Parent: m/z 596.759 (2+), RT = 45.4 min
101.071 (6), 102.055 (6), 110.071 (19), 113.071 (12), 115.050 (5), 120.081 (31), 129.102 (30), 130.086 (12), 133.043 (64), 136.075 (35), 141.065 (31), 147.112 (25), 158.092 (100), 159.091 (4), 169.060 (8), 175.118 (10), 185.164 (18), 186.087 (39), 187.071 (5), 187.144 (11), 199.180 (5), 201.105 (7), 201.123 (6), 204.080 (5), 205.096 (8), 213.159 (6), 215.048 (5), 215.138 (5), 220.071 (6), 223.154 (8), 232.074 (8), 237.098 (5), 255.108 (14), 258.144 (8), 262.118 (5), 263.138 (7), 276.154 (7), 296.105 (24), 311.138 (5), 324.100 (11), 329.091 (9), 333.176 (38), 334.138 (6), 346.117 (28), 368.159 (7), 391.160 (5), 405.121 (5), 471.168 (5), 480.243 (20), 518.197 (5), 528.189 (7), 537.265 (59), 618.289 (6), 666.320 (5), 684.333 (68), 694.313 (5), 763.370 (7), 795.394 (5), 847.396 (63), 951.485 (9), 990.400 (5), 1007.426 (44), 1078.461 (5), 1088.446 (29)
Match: NAC[Carbamidomethyl]YFGFGEK, almost certain, 99%
Intensity explained: 76%
Protein match: Uncharacterized protein LOC116290231 (LOC116290231, A0A6P8HK77)
Residues: 155-164
Neutral mass: 1191.503 Da
Residues whose order the peaks leave open: none
Fragment assignments: 102.055 -> imm(E); 120.081 -> imm(F); 129.102 -> y1-H2O; 130.086 -> y1-NH3; 133.043 -> imm(C(cam)); 136.075 -> imm(Y); 147.112 -> y1; 158.092 -> a2; 169.060 -> b2-NH3; 186.087 -> b2; 187.071 -> int GE; 204.080 -> int AC[Carbamidomethyl]-CO; 205.096 -> int FG; 232.074 -> int AC[Carbamidomethyl]; 258.144 -> y2-H2O; 262.118 -> int GFG; 276.154 -> y2; 296.105 -> int C[Carbamidomethyl]Y-CO; 311.138 -> int YF; 324.100 -> int C[Carbamidomethyl]Y; 329.091 -> b3-NH3; 333.176 -> y3; 334.138 -> int FGE; 346.117 -> b3; 368.159 -> int YFG; 391.160 -> int GFGE; 471.168 -> int C[Carbamidomethyl]YF; 480.243 -> y4; 528.189 -> int C[Carbamidomethyl]YFG; 537.265 -> y5; 666.320 -> y6-H2O; 684.333 -> y6; 847.396 -> y7; 990.400 -> y8-NH3; 1007.426 -> y8; 1078.461 -> y9

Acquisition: Species sampled: Actinia fragacea. Sample conditions: material: nematocysts; extract: SDT buffer protein extract, trypsin digest. Digestion: trypsin. Tandem mass spectra were obtained on Q Exactive HF.